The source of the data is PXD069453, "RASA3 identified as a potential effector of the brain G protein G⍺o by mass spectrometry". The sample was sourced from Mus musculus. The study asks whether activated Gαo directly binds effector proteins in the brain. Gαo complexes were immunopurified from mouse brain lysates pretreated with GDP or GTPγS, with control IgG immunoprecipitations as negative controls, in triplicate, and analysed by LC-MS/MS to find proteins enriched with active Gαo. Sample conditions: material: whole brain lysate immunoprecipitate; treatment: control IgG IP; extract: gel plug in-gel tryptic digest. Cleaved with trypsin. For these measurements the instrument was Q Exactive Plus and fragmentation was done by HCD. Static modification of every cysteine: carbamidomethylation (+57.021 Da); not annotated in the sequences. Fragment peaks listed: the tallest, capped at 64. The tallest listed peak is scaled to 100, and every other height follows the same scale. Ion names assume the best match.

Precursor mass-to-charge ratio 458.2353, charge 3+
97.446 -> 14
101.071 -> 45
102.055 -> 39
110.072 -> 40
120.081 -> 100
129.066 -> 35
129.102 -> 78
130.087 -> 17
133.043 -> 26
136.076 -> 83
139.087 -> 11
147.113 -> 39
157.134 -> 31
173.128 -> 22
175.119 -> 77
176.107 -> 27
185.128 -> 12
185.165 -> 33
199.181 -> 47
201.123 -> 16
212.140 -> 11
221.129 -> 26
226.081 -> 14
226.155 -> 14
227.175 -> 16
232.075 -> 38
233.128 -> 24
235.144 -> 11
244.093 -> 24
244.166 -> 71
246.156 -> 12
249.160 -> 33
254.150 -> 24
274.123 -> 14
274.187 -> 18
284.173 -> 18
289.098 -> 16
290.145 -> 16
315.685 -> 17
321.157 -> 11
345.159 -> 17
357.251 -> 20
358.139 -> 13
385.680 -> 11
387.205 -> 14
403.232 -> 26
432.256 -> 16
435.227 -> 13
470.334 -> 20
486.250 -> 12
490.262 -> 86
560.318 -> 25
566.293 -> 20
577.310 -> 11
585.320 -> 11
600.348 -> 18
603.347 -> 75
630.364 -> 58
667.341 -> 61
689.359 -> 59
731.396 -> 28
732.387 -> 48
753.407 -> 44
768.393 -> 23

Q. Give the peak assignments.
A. imm. E at 102.055; imm. H at 110.072; y1 at 175.119; b2-CH4SO at 212.140; y2 at 290.145; b5++ at 321.157; b6++ at 385.680; y3 at 403.232; y7++ at 435.227; y4 at 490.262; b5-CH4SO at 577.310; y5 at 603.347; y6 at 732.387

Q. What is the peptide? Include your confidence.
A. M(+15.99)KLDHELSLDR
Confidence in the match: near certain, 99%

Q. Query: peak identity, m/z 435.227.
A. The ion y7++ accounts for m/z 435.227: the last 7 residues (HELSLDR), charge 2+.

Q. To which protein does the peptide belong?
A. DmX-like protein 2 (Dmxl2, Q8BPN8), residues 444 to 454.